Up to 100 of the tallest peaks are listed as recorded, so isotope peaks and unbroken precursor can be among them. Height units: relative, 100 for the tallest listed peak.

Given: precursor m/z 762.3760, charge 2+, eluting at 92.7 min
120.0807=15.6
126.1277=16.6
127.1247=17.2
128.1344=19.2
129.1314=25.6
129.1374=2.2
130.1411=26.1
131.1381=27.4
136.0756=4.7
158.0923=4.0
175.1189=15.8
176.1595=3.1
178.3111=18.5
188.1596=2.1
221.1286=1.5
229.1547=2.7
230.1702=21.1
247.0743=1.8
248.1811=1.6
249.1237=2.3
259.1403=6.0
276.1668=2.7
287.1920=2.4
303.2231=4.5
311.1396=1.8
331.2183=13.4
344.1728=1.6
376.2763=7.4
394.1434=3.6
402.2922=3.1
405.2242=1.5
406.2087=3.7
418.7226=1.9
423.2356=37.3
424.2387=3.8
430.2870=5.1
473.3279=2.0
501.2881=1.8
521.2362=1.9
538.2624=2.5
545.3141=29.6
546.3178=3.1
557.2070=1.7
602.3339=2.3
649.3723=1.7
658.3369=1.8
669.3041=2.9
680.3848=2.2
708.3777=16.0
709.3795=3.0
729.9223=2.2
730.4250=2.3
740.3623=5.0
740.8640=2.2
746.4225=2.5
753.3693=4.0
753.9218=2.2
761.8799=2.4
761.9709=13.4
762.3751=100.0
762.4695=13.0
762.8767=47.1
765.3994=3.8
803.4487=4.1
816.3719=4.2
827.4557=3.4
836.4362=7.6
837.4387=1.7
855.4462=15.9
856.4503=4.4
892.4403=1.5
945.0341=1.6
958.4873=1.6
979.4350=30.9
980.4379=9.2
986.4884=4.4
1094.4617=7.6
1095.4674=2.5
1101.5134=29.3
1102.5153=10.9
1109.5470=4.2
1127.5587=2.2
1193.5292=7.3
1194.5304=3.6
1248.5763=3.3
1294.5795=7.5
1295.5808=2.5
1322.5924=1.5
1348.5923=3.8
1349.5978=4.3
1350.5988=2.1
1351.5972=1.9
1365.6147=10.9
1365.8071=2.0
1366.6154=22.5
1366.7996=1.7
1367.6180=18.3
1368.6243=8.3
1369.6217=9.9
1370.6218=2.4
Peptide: [TMT6plex]-TVDYFMDFTR
Certainty: 0.99
Modifications: a TMT 6/10/11-plex tag on the N-terminus
Precursor mass error: +3.0 ppm
Bonds covered: 9 of 9
Neutral mass: 1522.737 Da
What each peak is: y1 (175.1189) | y2 (276.1668) | y3 (423.2356) | y4 (538.2624) | y5 (669.3041) | y6 (816.3719) | y7 (979.4350) | y8 (1094.4617) | y9 (1193.5292) | b1 (331.2183) | b2 (430.2870) | b3 (545.3141) | b4 (708.3777) | b5 (855.4462) | b6 (986.4884) | b7 (1101.5134) | b8 (1248.5763) | y1-17 (158.0923) | y2-17 (259.1403) | y3-18 (405.2242) | y3-17 (406.2087) | y4-17 (521.2362) | a1 (303.2231) | a2 (402.2922) | a4 (680.3848) | a5 (827.4557) | a6 (958.4873) | prec-18(2+) (753.3693) | prec(2+) (762.3751) | int. FT-28 (221.1286) | int. MD (247.0743) | int. FT (249.1237) | int. YF (311.1396) | int. FMD (394.1434) | int. DYFM (557.2070) | F immonium (120.0807) | Y immonium (136.0756) | cleaved tag (230.1702) | reporter (126.1277) | reporter (127.1247) | reporter (128.1344) | reporter (129.1314) | reporter (129.1374) | reporter (130.1411) | reporter (131.1381) | y3 13C (424.2387) | b3 13C (546.3178) | b4 13C (709.3795) | prec(2+) 13C (762.8767) | b5 13C (856.4503) | y7 13C (980.4379) | y8 13C (1095.4674) | b7 13C (1102.5153) | y9 13C (1194.5304)

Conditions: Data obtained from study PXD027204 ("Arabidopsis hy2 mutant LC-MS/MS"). The sample comes from Arabidopsis thaliana. The sample: strain: Col-4; material: seedlings; genotype: wild type; medium: half-strength Murashige and Skoog, 1% sucrose, agar; fraction: 5. Peptides were generated by digestion with trypsin. The spectra come from Orbitrap Fusion Lumos, and fragmentation was by HCD.